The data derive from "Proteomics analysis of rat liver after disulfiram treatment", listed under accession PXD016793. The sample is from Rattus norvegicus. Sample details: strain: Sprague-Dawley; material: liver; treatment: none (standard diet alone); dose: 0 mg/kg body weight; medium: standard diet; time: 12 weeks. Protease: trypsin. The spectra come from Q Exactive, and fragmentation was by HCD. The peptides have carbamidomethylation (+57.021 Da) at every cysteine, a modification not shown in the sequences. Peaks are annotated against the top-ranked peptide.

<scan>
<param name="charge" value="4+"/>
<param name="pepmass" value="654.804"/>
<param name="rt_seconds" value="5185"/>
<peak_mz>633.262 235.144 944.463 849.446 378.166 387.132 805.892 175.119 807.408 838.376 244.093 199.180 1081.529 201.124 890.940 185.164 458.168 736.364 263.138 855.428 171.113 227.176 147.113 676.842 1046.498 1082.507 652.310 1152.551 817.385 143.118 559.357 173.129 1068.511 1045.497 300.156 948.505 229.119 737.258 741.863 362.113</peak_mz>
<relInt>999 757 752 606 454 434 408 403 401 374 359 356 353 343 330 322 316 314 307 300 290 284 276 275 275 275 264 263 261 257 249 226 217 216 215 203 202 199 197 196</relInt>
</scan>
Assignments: 175.119 y1, 300.156 internal AVE, 387.132 b4-18, 458.168 b5-18, 676.842 y11^2, 737.258 b7, 805.892 y13^2, 807.408 y6, 855.428 y14^2, 890.940 y15^2, 944.463 y7, 1081.529 y8, 1152.551 y9
First choice: EGAM[Oxidation]ACTVAVEESIAHHYNNQIR
Match confidence: 0.90
Competing matches: none in contention
Modified residues: oxidation on M4
Molecular formula: C108H170N34O38S2
Calculated mass: 2615.1857 Da
Intensity explained: 34%
Bonds covered: 10 of 22
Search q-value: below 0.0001
From protein: NADPH-dependent 3-demethoxyubiquinone 3-hydroxylase, mitochondrial (Coq7, Q63619)
Protein positions: 132-154
Precursor neutral mass: 2615.187 Da
Order taken from the database: E1-T7, S13-I14, Y18-I22